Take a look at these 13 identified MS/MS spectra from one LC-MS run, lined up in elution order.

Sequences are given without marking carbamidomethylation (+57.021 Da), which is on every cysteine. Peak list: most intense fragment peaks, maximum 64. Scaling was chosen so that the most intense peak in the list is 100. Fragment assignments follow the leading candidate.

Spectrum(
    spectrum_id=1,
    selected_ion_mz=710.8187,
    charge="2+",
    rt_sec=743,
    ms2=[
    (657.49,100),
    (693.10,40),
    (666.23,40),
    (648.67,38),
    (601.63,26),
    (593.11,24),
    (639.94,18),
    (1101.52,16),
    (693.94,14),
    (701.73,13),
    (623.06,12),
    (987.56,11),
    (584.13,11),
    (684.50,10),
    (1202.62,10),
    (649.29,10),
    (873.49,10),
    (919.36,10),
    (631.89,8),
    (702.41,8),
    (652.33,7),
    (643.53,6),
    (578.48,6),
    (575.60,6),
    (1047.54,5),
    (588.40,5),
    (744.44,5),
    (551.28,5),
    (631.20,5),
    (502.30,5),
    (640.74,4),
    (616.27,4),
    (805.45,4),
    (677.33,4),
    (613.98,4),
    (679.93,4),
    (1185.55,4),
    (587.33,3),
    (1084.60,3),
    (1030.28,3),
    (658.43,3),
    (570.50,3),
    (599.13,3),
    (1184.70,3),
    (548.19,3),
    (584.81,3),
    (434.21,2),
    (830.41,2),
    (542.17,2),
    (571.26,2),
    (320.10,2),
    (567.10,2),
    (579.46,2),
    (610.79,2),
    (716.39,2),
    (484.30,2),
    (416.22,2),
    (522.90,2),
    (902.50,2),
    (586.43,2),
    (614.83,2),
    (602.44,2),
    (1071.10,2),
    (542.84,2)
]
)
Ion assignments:
y3 +TEA: 320.10
y4 +N: 434.21
y5 +N: 548.19
y6 +E: 677.33
y7 +K: 805.45
y8 +N: 919.36
y9 +Q: 1047.54
y11^2 +SQ: 631.89
b5: 502.30
b6 +N: 616.27
b7 +K: 744.44
b8 +E: 873.49
b9 +N: 987.56
b10 +N: 1101.52
b11 +T: 1202.62
b12^2 +E: 666.23
y11-H2O^2: 623.06
b5-H2O: 484.30
b10-NH3: 1084.60
b11-H2O: 1184.70
b11-NH3: 1185.55
b12-H2O^2: 657.49
precursor-H2O^2: 701.73
Likeliest peptide: SASQQNKENNTEA
Confidence: firm
Formula: C54H89N19O26; Error: +0.2 ppm; Organism: Staphylococcus aureus

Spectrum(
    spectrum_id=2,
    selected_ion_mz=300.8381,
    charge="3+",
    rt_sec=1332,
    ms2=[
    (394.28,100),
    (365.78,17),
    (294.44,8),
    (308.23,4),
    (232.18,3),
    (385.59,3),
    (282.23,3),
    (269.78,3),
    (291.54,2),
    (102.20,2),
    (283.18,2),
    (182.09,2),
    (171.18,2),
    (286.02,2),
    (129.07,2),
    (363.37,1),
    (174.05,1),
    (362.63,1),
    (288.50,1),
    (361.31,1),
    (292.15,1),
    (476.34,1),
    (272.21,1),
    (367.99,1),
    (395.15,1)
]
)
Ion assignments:
y5^2: 308.23
y6^2 +D: 365.78
y7^2 +G: 394.28
Likeliest peptide: LGDNIGRR
Confidence: firm
Formula: C36H65N15O12; Error: -1.4 ppm; Organism: Staphylococcus aureus

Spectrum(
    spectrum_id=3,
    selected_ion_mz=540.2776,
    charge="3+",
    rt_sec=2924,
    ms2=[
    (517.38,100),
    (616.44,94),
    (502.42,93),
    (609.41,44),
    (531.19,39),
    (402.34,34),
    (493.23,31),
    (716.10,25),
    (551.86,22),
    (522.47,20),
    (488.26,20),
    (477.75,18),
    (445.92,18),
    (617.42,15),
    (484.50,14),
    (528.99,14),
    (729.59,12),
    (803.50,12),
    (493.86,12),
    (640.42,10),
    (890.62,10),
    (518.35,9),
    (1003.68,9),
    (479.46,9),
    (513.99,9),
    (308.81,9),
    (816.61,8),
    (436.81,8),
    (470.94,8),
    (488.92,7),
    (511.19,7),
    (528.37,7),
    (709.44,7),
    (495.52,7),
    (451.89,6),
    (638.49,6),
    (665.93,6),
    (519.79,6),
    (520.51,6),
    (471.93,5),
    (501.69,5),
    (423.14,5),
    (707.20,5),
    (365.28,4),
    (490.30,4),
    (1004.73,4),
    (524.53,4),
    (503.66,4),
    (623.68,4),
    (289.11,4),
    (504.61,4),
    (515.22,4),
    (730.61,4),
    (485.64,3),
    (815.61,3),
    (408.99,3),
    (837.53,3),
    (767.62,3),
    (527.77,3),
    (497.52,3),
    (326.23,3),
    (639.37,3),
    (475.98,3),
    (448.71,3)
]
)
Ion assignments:
y3 +LNR: 402.34
y4 +D: 517.38
y5 +V: 616.44
y5^2: 308.81
y6 +L: 729.59
y6^2: 365.28
y7 +S: 816.61
y7^2: 408.99
y8^2 +Y: 490.30
y12^2: 716.10
y12^3: 477.75
b3 +STH: 326.23
b6 +KGE: 640.42
b7 +Y: 803.50
b8 +S: 890.62
b8^2: 445.92
b9 +L: 1003.68
b9^2: 502.42
b10^2 +V: 551.86
b11^2 +D: 609.41
b12^2 +L: 665.93
b8-H2O^2: 436.81
y4 M+1: 518.35
y5 M+1: 617.42
y6 M+1: 730.61
b9 M+1: 1004.73
Likeliest peptide: STHKGEYSLVDLNR
Confidence: firm
Formula: C69H111N21O24; Error: -0.1 ppm; Organism: Staphylococcus aureus

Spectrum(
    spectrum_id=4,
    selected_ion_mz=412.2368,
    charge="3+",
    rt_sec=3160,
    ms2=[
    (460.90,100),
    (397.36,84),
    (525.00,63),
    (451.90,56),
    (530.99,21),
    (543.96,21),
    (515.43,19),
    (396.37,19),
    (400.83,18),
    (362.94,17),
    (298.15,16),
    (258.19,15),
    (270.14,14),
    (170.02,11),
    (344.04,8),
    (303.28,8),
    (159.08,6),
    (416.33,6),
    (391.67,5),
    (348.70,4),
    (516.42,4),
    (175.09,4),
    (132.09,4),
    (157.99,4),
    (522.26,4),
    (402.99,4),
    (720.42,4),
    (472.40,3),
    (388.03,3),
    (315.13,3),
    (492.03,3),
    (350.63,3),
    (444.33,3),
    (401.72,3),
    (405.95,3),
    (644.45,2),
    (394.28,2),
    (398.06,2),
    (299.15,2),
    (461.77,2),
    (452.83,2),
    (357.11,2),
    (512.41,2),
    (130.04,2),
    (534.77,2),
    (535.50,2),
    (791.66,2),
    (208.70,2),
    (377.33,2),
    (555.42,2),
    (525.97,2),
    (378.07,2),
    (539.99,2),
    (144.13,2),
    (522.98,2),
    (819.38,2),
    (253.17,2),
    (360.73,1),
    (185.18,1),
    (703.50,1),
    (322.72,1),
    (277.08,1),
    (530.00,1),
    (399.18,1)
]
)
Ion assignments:
y1 +R: 175.09
y2 +K: 303.28
y4 +VI: 515.43
y4^2: 258.19
y5 +E: 644.45
y6^2 +F: 396.37
y7^2 +E: 460.90
y8^2 +K: 525.00
b2 +WK: 315.13
b3 +E: 444.33
b5 +FE: 720.42
b8^2 +VIK: 530.99
y7-H2O^2: 451.90
b2-NH3: 298.15
y4 M+1: 516.42
Likeliest peptide: WKEFEVIKR
Confidence: firm
Formula: C59H91N15O14; Error: +1.3 ppm; Organism: Staphylococcus aureus

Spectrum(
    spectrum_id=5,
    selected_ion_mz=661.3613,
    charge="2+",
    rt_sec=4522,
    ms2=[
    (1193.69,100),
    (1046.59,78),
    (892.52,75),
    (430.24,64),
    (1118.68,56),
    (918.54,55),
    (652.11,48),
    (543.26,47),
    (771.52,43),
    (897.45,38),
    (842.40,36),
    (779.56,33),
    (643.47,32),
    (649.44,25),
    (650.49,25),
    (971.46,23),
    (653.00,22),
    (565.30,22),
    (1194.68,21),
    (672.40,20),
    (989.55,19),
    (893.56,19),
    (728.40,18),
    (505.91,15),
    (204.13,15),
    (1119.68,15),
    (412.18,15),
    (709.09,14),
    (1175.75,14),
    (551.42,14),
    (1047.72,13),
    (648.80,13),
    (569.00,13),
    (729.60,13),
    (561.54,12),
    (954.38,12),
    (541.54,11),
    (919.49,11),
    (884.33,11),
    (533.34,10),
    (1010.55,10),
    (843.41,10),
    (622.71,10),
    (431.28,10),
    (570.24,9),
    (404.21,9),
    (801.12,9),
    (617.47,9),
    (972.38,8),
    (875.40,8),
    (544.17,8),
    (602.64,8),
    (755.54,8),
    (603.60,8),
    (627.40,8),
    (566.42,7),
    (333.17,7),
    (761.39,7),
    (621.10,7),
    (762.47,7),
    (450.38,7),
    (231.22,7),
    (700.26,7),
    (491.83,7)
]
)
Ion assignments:
y2 +GK: 204.13
y4 +PE: 430.24
y5 +L: 543.26
y6 +E: 672.40
y7 +V: 771.52
y8 +F: 918.54
y10 +GA: 1046.59
y11 +F: 1193.69
b4: 404.21
b5 +F: 551.42
b7 +VE: 779.56
b8 +L: 892.52
b10 +PE: 1118.68
y4-H2O: 412.18
b5-H2O: 533.34
b7-H2O: 761.39
y9 or b9: 989.55
precursor-H2O^2: 652.11
y4 M+1: 431.28
y5 M+1: 544.17
b8 M+1: 893.56
y8 M+1: 919.49
y10 M+1: 1047.72
b10 M+1: 1119.68
y11 M+1: 1194.68
Likeliest peptide: KFGAFVELPEGK
Confidence: firm
Formula: C63H96N14O17; Error: +0.2 ppm; Organism: Staphylococcus aureus

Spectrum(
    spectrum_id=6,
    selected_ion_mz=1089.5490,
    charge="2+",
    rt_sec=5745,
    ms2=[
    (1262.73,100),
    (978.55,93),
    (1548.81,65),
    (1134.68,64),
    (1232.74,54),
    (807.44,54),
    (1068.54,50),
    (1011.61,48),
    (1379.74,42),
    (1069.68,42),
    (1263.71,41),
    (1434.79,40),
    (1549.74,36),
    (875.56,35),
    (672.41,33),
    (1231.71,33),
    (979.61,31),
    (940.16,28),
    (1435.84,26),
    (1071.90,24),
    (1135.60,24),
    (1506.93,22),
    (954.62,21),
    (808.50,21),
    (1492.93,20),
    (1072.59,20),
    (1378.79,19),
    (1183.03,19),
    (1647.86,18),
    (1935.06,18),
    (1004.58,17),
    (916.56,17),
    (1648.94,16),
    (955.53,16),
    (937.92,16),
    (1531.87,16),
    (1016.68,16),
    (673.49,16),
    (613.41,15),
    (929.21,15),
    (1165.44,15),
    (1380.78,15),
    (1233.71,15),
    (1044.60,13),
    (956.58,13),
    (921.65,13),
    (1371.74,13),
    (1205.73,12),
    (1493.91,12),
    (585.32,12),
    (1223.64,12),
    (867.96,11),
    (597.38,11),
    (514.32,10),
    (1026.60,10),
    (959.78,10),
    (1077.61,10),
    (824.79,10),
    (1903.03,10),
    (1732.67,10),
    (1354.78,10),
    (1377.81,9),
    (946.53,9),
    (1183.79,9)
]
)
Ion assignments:
y5: 597.38
y7 +PL: 807.44
y8 +N: 921.65
y9 +G: 978.55
y10 +V: 1077.61
y11 +G: 1134.68
y12 +A: 1205.73
y13 +G: 1262.73
y14 +D: 1377.81
y15 +G: 1434.79
y16 +N: 1548.81
y17 +V: 1647.86
y20^2 +FNL: 1011.61
b9: 916.56
b11 +GA: 1044.60
b15: 1371.74
b20: 1935.06
y16-NH3: 1531.87
y19-H2O^2: 929.21
b5-NH3: 514.32
b6-NH3: 613.41
b11-H2O: 1026.60
b15-NH3: 1354.78
y7 M+1: 808.50
y9 M+1: 979.61
y11 M+1: 1135.60
y13 M+1: 1263.71
y15 M+1: 1435.84
y16 M+1: 1549.74
y17 M+1: 1648.94
Likeliest peptide: GVFNLVNGDGAGVGNPLSEHPK
Confidence: firm
Formula: C95H148N28O31; Error: -1.4 ppm; Organism: Staphylococcus aureus

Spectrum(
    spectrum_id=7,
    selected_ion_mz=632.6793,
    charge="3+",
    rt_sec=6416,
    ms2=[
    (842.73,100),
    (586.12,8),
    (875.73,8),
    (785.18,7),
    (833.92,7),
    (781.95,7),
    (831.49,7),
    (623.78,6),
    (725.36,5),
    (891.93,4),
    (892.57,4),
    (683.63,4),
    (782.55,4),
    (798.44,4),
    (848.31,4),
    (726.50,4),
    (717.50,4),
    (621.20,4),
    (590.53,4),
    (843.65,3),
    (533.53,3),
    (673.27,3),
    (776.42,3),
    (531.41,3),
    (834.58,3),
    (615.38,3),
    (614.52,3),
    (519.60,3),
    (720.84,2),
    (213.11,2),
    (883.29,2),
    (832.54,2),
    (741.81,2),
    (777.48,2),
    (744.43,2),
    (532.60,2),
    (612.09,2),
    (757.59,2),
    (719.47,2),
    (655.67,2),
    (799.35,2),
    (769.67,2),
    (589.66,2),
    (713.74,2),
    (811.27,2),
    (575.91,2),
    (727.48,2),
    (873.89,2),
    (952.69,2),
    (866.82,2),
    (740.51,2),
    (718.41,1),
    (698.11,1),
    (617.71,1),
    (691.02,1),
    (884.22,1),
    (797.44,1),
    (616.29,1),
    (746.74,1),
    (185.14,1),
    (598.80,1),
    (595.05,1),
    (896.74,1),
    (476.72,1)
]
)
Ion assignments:
y5: 531.41
y6 +W: 717.50
y7 +N: 831.49
y10^2 +PEI: 586.12
y13^2 +ERI: 785.18
y14^2 +D: 842.73
b2 +LV: 213.11
b9^2: 533.53
b10^2 +N: 590.53
b11^2 +W: 683.63
b15^2: 875.73
y6 M+1: 718.41
y7 M+1: 832.54
Likeliest peptide: LVDERIPEINWVEGVK
Confidence: firm
Formula: C86H138N22O26; Error: +0.4 ppm; Organism: Staphylococcus aureus

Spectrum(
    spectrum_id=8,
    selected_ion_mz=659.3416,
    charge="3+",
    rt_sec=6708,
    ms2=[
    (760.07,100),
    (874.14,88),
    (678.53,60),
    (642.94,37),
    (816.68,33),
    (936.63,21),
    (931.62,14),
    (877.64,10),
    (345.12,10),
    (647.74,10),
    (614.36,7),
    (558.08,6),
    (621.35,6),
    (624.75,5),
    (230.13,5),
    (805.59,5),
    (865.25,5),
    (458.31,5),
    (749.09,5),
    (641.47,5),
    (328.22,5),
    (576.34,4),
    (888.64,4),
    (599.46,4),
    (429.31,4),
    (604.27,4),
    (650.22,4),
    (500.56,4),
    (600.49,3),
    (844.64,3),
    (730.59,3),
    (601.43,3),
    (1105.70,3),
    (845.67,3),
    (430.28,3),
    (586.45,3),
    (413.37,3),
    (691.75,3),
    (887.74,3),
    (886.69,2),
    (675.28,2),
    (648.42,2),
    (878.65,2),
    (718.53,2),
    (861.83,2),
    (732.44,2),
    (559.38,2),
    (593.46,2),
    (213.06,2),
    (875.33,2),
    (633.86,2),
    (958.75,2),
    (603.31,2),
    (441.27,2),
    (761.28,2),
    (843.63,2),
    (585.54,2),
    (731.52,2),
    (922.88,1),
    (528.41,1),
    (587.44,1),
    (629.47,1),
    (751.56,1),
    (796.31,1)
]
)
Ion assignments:
y7: 886.69
y8^2 +L: 500.56
y9^2 +D: 558.08
y10^2 +I: 614.36
y11^2 +G: 642.94
y12^2 +A: 678.53
y13^2 +Y: 760.07
y14^2 +L: 816.68
y15^2 +D: 874.14
y16^2 +D: 931.62
b2 +ND: 230.13
b3 +D: 345.12
b4 +L: 458.31
b5 +Y: 621.35
y5-H2O: 641.47
b5-NH3: 604.27
b6-NH3: 675.28
Likeliest peptide: NDDLYAGIDLINNKLER
Confidence: firm
Formula: C85H138N24O30; Error: +1.0 ppm; Organism: Staphylococcus aureus

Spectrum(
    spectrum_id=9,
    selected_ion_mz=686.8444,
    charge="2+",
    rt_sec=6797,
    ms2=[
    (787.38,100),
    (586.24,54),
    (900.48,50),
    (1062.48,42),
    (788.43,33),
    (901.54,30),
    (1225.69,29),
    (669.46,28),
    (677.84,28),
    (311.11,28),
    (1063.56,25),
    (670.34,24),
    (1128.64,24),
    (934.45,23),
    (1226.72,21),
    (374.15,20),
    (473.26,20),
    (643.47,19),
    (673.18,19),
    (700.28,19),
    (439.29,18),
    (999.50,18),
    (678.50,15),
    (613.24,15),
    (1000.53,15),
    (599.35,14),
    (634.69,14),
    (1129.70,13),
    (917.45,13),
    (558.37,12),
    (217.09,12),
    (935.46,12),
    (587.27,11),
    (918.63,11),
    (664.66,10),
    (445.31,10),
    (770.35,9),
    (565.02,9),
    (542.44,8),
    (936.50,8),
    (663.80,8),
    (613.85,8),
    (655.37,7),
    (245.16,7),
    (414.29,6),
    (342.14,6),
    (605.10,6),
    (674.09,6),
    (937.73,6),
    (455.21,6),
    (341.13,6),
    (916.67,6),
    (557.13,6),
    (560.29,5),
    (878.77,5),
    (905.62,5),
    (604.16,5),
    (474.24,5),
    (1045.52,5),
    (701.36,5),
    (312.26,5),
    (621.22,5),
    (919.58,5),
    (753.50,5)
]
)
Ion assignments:
y2 +YE: 311.11
y3 +K: 439.29
y4 +F: 586.24
y5 +N: 700.28
y6 +S: 787.38
y7 +L: 900.48
y8 +V: 999.50
y9 +E: 1128.64
y9^2: 565.02
y10^2 +L: 621.22
b2 +ML: 245.16
b3 +E: 374.15
b4 +V: 473.26
b8: 934.45
b9 +K: 1062.48
b10 +Y: 1225.69
b4-H2O: 455.21
b6-H2O: 655.37
b8-NH3: 917.45
b9-NH3: 1045.52
a2: 217.09
a4: 445.31
b7-NH3 or y6-NH3: 770.35
precursor-H2O^2: 677.84
b4 M+1: 474.24
y4 M+1: 587.27
y5 M+1: 701.36
y6 M+1: 788.43
y7 M+1: 901.54
b8 M+1: 935.46
b9 M+1: 1063.56
y9 M+1: 1129.70
b10 M+1: 1226.72
Likeliest peptide: MLEVLSNFKYE
Confidence: firm
Formula: C63H97N13O19S; Error: -0.1 ppm; Organism: Staphylococcus aureus

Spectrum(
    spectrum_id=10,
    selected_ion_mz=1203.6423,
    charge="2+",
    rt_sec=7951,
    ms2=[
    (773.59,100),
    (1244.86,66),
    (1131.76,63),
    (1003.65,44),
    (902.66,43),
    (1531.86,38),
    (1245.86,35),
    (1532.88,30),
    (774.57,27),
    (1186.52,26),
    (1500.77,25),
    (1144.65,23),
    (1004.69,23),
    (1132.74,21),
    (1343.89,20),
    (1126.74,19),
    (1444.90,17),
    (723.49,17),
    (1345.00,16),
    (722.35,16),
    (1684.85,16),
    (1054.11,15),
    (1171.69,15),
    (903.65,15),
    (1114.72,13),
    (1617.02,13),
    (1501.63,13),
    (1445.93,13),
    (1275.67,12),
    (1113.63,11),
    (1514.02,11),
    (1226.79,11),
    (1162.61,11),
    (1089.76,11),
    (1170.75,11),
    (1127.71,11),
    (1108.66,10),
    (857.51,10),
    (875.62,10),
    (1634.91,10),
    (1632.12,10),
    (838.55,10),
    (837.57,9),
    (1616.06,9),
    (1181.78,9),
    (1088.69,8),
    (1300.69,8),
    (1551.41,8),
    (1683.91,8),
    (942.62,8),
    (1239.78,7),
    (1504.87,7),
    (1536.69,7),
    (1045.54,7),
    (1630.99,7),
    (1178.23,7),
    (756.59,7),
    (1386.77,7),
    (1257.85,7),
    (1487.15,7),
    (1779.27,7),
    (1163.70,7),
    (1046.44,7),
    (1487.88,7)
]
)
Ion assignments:
y7: 773.59
y8 +E: 902.66
y9 +T: 1003.65
y10 +Q: 1131.76
y11 +I: 1244.86
y12 +V: 1343.89
y13 +T: 1444.90
y14 +S: 1531.86
y15 +V: 1630.99
b8: 875.62
b11 +STV: 1162.61
b14 +IQT: 1504.87
y7-NH3: 756.59
y10-H2O: 1113.63
y10-NH3: 1114.72
y11-H2O: 1226.79
b8-H2O: 857.51
b10-H2O: 1045.54
b12-H2O: 1257.85
b13-NH3: 1386.77
b14-NH3: 1487.88
b15-NH3: 1617.02
y7 M+1: 774.57
y8 M+1: 903.65
y9 M+1: 1004.69
y10 M+1: 1132.74
b11 M+1: 1163.70
y11 M+1: 1245.86
y12 M+1: 1345.00
y13 M+1: 1445.93
y14 M+1: 1532.88
Likeliest peptide: TTIAQNFVSTVIQTEPSTSLIR
Confidence: good
Formula: C105H176N28O36; Error: -4.2 ppm; Organism: Staphylococcus aureus

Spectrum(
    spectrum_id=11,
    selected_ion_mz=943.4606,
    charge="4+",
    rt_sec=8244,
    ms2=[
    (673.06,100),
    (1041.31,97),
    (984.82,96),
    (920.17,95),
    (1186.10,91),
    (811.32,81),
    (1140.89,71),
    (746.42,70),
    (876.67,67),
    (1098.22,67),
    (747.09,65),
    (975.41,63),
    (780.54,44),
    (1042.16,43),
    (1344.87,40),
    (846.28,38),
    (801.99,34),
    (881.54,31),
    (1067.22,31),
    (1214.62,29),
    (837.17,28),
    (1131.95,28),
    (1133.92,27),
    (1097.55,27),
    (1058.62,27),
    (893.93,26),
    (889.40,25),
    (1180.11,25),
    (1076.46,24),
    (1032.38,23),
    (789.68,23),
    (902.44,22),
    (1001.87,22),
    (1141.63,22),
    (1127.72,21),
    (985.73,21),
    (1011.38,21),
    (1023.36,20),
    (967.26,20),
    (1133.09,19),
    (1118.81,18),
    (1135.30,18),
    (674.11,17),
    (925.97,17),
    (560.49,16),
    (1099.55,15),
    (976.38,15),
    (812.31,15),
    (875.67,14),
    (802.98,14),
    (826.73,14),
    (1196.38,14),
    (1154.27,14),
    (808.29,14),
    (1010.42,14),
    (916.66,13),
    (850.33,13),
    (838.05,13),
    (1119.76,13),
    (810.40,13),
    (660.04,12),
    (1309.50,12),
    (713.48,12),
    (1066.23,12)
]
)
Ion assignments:
y10: 1118.81
y12 +PE: 1344.87
y12^2: 673.06
y13^2 +F: 746.42
y15^2 +ME: 876.67
y16^2 +S: 920.17
y17^2 +E: 984.82
y18^2 +L: 1041.31
y19^2 +I: 1097.55
y20^2 +I: 1154.27
y21^3 +D: 808.29
b17^2: 902.44
b18^2 +E: 967.26
b19^2 +S: 1010.42
b20^2 +M: 1076.46
b21^2 +E: 1140.89
b20-H2O^2: 1067.22
y22^3 or b16^2: 846.28
y10 M+1: 1119.76
Likeliest peptide: DTGTGDTLCGEKNDIILESMEFPEPVIHLSVEPK
Confidence: good
Formula: C163H260N40O58S2; Error: +1.8 ppm; Organism: Staphylococcus aureus

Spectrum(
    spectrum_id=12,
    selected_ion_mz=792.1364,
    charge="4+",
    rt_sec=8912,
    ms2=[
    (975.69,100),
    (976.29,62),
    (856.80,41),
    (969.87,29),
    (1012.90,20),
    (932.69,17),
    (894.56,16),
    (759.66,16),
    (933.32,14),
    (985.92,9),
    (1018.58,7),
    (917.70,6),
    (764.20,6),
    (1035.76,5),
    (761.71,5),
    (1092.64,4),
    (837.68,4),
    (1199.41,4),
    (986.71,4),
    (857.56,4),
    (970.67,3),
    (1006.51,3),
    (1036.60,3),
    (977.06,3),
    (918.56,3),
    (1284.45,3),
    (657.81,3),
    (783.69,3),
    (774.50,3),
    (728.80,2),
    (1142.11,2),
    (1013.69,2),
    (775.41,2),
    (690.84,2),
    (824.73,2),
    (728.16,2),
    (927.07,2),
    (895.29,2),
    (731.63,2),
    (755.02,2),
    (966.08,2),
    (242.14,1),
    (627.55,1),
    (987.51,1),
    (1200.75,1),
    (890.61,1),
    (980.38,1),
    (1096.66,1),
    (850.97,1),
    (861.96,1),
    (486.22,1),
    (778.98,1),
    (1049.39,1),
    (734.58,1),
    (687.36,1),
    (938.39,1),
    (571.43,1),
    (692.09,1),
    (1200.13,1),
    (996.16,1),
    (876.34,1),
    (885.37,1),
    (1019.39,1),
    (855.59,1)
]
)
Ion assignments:
y15^2: 917.70
y16^2 +H: 985.92
y17^2 +V: 1035.76
y17^3: 690.84
y19^3 +VL: 761.71
y20^2 +D: 1199.41
y22^2 +GL: 1284.45
y22^3: 856.80
y23^3 +I: 894.56
y24^3 +D: 932.69
y25^3 +E: 975.69
b14^2: 759.66
b17^2 +FER: 976.29
y25-H2O^3 or y25-NH3^3: 969.87
Likeliest peptide: IQEDIGLDVLVHGEFERNDMVEFFGEK
Confidence: firm
Formula: C141H213N35O46S; Error: +1.3 ppm; Organism: Staphylococcus aureus

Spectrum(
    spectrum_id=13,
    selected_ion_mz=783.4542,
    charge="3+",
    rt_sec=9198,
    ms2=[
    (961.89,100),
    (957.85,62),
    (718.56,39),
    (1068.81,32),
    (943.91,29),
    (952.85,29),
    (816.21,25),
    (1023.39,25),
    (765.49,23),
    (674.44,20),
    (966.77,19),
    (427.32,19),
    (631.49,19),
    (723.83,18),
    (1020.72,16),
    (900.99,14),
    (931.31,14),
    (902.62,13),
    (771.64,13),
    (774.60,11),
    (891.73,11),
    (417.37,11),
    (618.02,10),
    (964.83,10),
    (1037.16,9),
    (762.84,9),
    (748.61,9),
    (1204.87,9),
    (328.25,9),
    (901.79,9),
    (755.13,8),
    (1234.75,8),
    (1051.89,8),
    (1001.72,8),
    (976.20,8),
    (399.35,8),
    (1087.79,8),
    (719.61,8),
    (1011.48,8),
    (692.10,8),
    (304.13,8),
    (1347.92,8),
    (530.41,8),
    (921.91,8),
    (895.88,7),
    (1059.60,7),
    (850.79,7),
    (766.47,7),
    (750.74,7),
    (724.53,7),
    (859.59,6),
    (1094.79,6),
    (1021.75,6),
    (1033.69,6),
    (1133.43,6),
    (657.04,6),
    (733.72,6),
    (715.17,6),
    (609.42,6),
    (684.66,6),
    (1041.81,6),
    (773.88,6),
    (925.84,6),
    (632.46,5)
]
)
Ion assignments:
y2 +ER: 304.13
y3 +L: 417.37
y4 +I: 530.41
y5 +T: 631.49
y6 +S: 718.56
y8 +IA: 902.62
y9 +V: 1001.72
y18^2: 961.89
y20^2 +DV: 1068.81
b3 +VID: 328.25
b4 +V: 427.32
b12: 1234.75
b12^2: 618.02
b13 +I: 1347.92
b13^2: 674.44
b16^2 +VIA: 816.21
b17^2 +S: 859.59
b19^2 +TI: 966.77
b20^2 +L: 1023.39
b21^2 +E: 1087.79
y18-H2O^2: 952.85
b14-H2O^2: 715.17
b19-H2O^2: 957.85
y3-H2O or a4: 399.35
b15-H2O^2 or y7-H2O: 771.64
y5 M+1: 632.46
y6 M+1: 719.61
Likeliest peptide: VIDVPTPNIDAVIVIASTILER
Confidence: firm
Formula: C106H182N26O33; Error: +1.9 ppm; Organism: Staphylococcus aureus

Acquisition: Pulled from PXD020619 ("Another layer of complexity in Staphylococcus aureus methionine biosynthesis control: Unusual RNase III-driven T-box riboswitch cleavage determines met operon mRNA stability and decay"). The biological source of the sample is Staphylococcus aureus subsp. aureus str. Newman. Protease for the digest: trypsin. Fragmentation method: CID. Fragment masses are of low resolution, good to about 0.5 m/z.